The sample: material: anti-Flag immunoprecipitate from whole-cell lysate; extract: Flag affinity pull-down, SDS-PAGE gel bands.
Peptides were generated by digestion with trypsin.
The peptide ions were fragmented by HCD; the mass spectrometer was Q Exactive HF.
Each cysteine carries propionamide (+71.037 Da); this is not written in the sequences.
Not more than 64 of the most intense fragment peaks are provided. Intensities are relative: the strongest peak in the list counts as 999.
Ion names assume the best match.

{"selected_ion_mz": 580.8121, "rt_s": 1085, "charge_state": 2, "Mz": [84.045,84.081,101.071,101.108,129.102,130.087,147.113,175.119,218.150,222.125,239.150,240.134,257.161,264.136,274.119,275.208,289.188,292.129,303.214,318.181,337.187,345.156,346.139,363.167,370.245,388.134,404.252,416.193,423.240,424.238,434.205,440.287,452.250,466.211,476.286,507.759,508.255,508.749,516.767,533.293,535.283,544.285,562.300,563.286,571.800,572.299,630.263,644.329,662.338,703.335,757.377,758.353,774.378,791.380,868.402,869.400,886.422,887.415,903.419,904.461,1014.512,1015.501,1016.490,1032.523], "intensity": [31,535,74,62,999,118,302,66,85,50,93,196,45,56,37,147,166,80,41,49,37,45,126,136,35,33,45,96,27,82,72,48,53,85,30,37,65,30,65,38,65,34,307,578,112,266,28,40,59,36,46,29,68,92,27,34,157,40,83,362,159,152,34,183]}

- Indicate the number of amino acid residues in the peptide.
  Residues: 9.

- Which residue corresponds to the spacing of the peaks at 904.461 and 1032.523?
  A difference of 128.062 is observed; it matches glutamine (Q), residue mass 128.059.

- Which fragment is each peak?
  147.113 -> y1+; 275.208 -> y2+; 404.252 -> y3+; 533.293 -> y4+; 662.338 -> y5+; 791.380 -> y6+; 904.461 -> y7+; 1032.523 -> y8+; 516.767 -> y8++; 257.161 -> b2+; 370.245 -> b3+; 757.377 -> b6+; 886.422 -> b7+; 1014.512 -> b8+; 507.759 -> b8++; 129.102 -> y1-H2O+; 130.087 -> y1-NH3+; 644.329 -> y5-H2O+; 1015.501 -> y8-NH3+; 508.255 -> y8-NH3++; 239.150 -> b2-H2O+; 240.134 -> b2-NH3+; 868.402 -> b7-H2O+; 869.400 -> b7-NH3+; 101.108 -> a1+; 571.800 -> prec-H2O++; 572.299 -> prec-NH3++; 388.134 -> int(EEE); 84.045 -> imm(E-H2O); 84.081 -> imm(K-NH3); 101.071 -> imm(Q)

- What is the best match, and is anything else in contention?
  KQLEEEEKK
Estimated confidence: confident, 99%

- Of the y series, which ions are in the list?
  y1, y2, y3, y4, y5, y6, y7 and y8.

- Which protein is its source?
  M-phase phosphoprotein 6 (MPHOSPH6, Q99547), residues 29 to 37.

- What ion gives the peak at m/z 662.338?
  The m/z 662.338 peak is y5+, meaning the last 5 residues (EEEKK), charge 1+.

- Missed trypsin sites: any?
  Missed cleavage count: 2; located after K1 and K8.